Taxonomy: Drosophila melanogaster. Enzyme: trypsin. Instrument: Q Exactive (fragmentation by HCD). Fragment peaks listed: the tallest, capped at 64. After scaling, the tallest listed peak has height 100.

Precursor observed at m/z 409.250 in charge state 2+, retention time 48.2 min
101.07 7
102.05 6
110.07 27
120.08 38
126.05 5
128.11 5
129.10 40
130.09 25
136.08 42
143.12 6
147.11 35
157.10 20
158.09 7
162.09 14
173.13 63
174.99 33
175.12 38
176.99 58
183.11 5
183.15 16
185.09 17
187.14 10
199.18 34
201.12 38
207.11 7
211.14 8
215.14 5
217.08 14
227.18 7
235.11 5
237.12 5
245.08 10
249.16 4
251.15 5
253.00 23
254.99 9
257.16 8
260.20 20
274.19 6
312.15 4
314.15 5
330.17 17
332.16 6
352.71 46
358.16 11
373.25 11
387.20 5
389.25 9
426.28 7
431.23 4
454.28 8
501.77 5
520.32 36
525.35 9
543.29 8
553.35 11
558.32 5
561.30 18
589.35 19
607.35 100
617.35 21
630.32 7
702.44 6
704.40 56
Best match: IPSFVVR
Posterior probability: 99%
Modifications: none
Formula: C39H64N10O9
Calculated mass: 816.4858 Da
Bonds covered: 5 of 6
Source protein: Small ribosomal subunit protein uS4 (RpS9, P55935)
Neutral mass: 816.485 Da
Cleavage: one end was not made by the enzyme
Fragment matches:
  120.08 imm. F
  158.09 y1-NH3
  175.12 y1
  183.15 a2
  211.14 b2
  257.16 y2-NH3
  274.19 y2
  314.15 PSF-H2O internal
  332.16 PSF internal
  352.71 y6²⁺
  520.32 y4
  607.35 y5
  704.40 y6